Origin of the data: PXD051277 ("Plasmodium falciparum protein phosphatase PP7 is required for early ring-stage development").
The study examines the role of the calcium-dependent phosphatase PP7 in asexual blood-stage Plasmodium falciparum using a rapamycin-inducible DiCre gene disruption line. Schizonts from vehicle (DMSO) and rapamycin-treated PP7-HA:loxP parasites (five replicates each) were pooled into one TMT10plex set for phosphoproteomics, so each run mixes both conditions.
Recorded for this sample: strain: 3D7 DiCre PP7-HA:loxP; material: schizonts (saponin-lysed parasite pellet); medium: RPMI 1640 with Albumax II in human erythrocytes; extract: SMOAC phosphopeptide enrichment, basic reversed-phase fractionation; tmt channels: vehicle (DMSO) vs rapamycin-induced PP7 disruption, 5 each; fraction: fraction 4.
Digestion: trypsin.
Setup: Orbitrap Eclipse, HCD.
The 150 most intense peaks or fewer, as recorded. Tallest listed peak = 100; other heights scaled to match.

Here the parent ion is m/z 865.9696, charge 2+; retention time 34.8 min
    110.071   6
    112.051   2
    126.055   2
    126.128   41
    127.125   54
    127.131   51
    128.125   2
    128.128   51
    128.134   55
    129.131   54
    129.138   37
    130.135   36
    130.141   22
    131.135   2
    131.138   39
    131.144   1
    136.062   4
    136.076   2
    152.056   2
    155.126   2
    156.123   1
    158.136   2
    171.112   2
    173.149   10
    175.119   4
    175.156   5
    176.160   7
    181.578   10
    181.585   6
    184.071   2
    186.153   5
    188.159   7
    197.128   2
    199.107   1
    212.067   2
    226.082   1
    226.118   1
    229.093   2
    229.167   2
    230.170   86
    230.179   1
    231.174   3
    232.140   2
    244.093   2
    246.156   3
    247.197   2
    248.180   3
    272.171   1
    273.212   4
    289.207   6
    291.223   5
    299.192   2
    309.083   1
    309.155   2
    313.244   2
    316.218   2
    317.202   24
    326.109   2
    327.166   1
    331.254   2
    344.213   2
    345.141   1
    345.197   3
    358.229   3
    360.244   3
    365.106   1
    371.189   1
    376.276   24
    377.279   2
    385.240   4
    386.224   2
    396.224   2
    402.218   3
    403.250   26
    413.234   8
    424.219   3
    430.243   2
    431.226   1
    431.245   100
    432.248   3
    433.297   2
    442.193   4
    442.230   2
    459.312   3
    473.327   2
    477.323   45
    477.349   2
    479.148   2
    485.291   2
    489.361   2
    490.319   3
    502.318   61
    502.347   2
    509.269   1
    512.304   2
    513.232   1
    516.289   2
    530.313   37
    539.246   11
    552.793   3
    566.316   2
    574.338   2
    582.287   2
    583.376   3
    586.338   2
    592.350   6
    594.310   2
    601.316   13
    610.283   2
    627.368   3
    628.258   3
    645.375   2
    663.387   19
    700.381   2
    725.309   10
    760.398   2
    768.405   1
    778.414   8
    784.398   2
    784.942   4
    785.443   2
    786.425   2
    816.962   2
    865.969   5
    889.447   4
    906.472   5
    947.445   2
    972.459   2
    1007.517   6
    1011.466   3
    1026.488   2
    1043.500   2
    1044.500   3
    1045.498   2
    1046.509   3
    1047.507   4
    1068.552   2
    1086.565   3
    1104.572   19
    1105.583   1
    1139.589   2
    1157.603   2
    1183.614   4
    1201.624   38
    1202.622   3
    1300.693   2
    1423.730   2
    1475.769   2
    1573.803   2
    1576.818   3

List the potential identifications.
(+229.16)-SNVPPTQDADTK(+229.16), 99%

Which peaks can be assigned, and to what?
126.128: reporter | 127.125: reporter | 127.131: reporter | 128.125: reporter | 128.128: reporter | 128.134: reporter | 129.131: reporter | 129.138: reporter | 130.135: reporter | 130.141: reporter | 131.135: reporter | 131.138: reporter | 131.144: reporter | 171.112: int PT-CO | 197.128: int VP | 199.107: int PT | 230.170: cleaved tag | 231.174: cleaved tag isotope | 244.093: int QD | 289.207: a1+ | 309.155: int PTQ-H2O | 317.202: b1+ | 327.166: int PTQ | 345.141: int TQD | 376.276: y1+ | 377.279: y1+ isotope | 403.250: a2+ | 413.234: b2-H2O+ | 424.219: int PPTQ | 431.245: b2+ | 432.248: b2+ isotope | 442.193: int PTQD | 459.312: y2-H2O+ | 477.323: y2+ | 502.318: a3+ | 512.304: b3-H2O+ | 513.232: int PTQDA | 530.313: b3+ | 539.246: int PPTQD | 552.793: y8++ | 574.338: y3-H2O+ | 592.350: y3+ | 601.316: y9++ | 610.283: int PPTQDA | 627.368: b4+ | 628.258: int PTQDAD | 645.375: y4-H2O+ | 663.387: y4+ | 760.398: y5-H2O+ | 778.414: y5+ | 865.969: precursor++ | 889.447: y6-NH3+ | 906.472: y6+ | 1007.517: y7+ | 1068.552: b8+ | 1086.565: y8-H2O+ | 1104.572: y8+ | 1105.583: y8+ isotope | 1139.589: b9+ | 1183.614: y9-H2O+ | 1201.624: y9+ | 1202.622: y9+ isotope | 1300.693: y10+

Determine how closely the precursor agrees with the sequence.
The calculated m/z equals 865.9699; accordingly, the error equals -0.3 ppm.

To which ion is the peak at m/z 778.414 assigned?
m/z 778.414 is identified as y5+, representing the last 5 residues (DADTK), charge 1+.

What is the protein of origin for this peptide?
Merozoite surface protein 2 (MSP2, P50498), residues 161 to 172; the same sequence is also encoded elsewhere (other genes: 1).

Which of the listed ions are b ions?
b1, b2, b3, b4, b8 and b9.